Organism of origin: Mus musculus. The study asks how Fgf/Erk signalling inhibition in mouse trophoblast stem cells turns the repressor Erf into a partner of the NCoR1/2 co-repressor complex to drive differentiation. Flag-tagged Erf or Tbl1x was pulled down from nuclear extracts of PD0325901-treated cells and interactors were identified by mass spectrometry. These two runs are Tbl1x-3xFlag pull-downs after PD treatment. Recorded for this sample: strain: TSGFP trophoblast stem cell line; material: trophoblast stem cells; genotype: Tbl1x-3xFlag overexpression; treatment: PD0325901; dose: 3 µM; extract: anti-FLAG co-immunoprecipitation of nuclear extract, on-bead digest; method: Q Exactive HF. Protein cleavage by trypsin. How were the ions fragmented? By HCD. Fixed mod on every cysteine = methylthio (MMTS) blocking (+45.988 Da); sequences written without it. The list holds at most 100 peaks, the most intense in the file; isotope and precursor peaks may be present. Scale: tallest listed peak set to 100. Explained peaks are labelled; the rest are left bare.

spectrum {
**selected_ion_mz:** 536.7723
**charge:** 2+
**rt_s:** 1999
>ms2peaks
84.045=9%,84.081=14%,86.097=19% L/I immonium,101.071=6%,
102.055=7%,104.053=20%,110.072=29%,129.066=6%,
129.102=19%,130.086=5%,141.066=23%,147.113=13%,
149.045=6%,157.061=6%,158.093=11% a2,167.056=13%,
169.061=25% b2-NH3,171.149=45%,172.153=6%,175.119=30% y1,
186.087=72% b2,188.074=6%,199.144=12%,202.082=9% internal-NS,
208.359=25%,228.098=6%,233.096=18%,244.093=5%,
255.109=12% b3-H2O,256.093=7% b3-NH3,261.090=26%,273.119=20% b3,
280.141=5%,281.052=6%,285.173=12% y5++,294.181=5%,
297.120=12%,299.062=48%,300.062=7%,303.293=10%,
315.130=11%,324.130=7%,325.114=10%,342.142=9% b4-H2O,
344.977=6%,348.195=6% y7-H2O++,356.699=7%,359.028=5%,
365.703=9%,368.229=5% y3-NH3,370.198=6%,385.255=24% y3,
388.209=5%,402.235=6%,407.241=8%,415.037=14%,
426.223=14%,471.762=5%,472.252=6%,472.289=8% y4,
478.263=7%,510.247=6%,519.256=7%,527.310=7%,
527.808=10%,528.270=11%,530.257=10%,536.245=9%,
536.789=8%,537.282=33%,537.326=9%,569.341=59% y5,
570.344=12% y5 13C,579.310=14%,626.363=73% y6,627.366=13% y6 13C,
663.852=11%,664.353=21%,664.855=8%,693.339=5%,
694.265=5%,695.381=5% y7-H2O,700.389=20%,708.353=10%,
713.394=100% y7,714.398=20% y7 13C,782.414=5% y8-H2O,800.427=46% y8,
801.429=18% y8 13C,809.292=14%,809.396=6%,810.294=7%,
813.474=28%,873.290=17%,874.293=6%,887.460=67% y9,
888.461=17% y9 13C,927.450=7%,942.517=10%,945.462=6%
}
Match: ANSSSGPSPLR
Probability: 0.99
Mods: none
From protein: BEN domain-containing protein 3 (Bend3, Q6PAL0)
Residues: 157-167
Protein's organism: Mus musculus
Precursor neutral mass: 1071.530 Da
Probably co-isolated: MEIYRPHK, 2+, precursor 537.28. Ions: 147.113 y1, 261.090 b2, 537.326 y4, 693.339 b5, 700.389 y5, 813.474 y6, 927.450 b7, 942.517 y7